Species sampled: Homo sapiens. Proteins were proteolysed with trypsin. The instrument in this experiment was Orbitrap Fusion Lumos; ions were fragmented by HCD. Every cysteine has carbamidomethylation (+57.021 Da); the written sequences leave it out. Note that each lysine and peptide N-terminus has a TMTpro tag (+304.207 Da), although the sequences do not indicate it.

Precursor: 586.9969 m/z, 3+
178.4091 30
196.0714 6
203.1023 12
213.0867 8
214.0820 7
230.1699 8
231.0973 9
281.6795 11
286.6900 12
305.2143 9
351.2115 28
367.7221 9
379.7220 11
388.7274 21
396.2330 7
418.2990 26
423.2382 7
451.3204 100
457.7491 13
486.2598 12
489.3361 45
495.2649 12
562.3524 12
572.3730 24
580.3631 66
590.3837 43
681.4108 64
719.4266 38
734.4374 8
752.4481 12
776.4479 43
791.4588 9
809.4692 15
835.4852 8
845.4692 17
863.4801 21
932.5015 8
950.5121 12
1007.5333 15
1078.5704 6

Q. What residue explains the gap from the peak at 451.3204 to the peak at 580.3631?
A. The separation is 129.0427, consistent with glutamate (E) at residue mass 129.0426.

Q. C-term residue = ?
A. Lysine, i.e. K.

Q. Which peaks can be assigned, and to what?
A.
m/z 451.3204: y1
m/z 580.3631: y2
m/z 681.4108: y3
m/z 489.3361: b2
m/z 590.3837: b3
m/z 776.4479: b5
m/z 719.4266: b4
m/z 418.2990: b1
m/z 572.3730: b3-H2O
m/z 863.4801: b6
m/z 845.4692: b6-H2O
m/z 809.4692: y5
m/z 1007.5333: b8
m/z 752.4481: y4
m/z 203.1023: int(TE-CO)
m/z 950.5121: b7
m/z 562.3524: y2-H2O
m/z 281.6795: y2-H2O 2+
m/z 791.4588: y5-H2O
m/z 305.2143: cleaved tag
m/z 367.7221: y4-H2O 2+
m/z 231.0973: int(TE)
m/z 932.5015: b7-H2O
m/z 213.0867: int(TE-H2O)
m/z 835.4852: a6
m/z 734.4374: y4-H2O
m/z 396.2330: y5-H2O 2+
m/z 1078.5704: b9

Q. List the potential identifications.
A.
1. LATEGSSGATEK: 99%